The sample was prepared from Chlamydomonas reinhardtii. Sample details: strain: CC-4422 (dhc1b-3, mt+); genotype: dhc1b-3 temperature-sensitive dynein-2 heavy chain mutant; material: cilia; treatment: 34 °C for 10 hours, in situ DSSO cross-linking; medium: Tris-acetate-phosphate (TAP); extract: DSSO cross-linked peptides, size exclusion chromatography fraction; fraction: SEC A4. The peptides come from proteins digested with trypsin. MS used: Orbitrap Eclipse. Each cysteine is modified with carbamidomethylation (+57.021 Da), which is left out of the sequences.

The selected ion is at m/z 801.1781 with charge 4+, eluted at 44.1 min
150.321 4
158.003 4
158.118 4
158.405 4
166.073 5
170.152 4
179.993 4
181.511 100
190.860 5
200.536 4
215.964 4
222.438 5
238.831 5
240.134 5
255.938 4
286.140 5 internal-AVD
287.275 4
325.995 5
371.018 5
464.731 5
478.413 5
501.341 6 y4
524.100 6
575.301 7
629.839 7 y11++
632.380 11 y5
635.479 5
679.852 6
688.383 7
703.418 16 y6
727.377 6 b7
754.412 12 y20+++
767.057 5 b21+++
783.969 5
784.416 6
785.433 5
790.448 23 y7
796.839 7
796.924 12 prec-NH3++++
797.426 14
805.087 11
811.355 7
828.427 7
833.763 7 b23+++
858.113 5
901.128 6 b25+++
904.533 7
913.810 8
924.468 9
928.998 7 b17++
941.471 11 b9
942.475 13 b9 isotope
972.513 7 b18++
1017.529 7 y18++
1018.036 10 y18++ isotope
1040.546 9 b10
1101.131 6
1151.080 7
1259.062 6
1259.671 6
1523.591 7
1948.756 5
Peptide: [-17.0265]-QGKPYVAVDVKGEQKVFSPEEISAMILQK (90%)
Calculated monoisotopic mass: 3200.6791 Da | Error: +1.3 ppm | Intensity explained: 34% | Cleavages seen: 11 of 28